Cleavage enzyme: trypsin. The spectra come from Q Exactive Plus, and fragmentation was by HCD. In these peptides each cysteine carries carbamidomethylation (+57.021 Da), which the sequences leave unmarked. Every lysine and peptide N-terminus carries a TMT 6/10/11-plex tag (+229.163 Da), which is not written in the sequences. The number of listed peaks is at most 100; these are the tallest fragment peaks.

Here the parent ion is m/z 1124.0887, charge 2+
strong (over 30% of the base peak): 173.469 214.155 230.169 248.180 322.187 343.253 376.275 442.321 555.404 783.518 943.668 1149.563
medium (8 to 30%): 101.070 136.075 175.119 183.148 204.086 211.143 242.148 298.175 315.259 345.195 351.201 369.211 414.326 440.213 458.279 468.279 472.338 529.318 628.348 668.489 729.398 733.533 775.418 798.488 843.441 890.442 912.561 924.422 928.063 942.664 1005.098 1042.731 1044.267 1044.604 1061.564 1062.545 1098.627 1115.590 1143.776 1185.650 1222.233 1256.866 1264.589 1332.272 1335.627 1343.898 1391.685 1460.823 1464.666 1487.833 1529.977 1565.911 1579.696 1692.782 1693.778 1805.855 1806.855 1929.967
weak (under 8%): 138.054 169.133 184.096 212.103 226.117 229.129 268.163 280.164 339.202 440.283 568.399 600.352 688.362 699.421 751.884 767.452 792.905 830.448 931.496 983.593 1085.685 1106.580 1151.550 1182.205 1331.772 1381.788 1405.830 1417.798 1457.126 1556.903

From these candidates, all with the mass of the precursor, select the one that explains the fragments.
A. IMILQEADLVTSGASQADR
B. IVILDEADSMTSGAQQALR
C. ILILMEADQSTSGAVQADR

Choice B (IVILDEADSMTSGAQQALR). Count the b and y ions that match: 2 for A, 19 for B and 2 for C.

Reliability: 99%
Identified fragments: y1 +R 175.119, y8 830.448, y9 +T 931.496, y11 +SM 1149.563, y12 +D 1264.589, y13 +A 1335.627, y14 +E 1464.666, y15 +D 1579.696, y16 +L 1692.782, y17 +I 1805.855, b1 +I 343.253, b2 +V 442.321, b3 +I 555.404, b4 +L 668.489, b5 +D 783.518, b6 +E 912.561, b7 +A 983.593, b8 +D 1098.627, b9 +S 1185.650, a1 315.259, a2 414.326, Imm-Q 101.070, cleaved tag 230.169, y16 13C 1693.778, y17 13C 1806.855
Apparently also in the isolation window: DIAAENPNVTLIDLYK (2+), giving y1 376.275, b2 458.279, b3 529.318, b4 600.352, b5 729.398, y4 767.452, b6 843.441